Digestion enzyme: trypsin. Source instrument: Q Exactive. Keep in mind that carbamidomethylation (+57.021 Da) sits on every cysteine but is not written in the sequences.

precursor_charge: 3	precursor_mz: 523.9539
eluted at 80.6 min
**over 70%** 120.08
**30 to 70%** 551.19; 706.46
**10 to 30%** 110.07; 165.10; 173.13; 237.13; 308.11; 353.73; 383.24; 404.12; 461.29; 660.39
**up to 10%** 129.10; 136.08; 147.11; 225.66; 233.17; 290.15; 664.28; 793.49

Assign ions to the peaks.
immonium F 120.08, y(6)+ 706.46, b(4)+ 551.19, internal-HV 237.13, y(3)+ 383.24, y(6)++ 353.73, internal-PLIH 461.29, internal-CQD 404.12, immonium H 110.07, b(2)+ 308.11, b(5)+ 664.28, y(7)+ 793.49, y(1)-H2O+ 129.10, y(1)+ 147.11

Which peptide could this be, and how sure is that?
  FCQDILSPLIHVK (0.99)

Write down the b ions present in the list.
b2, b4 and b5.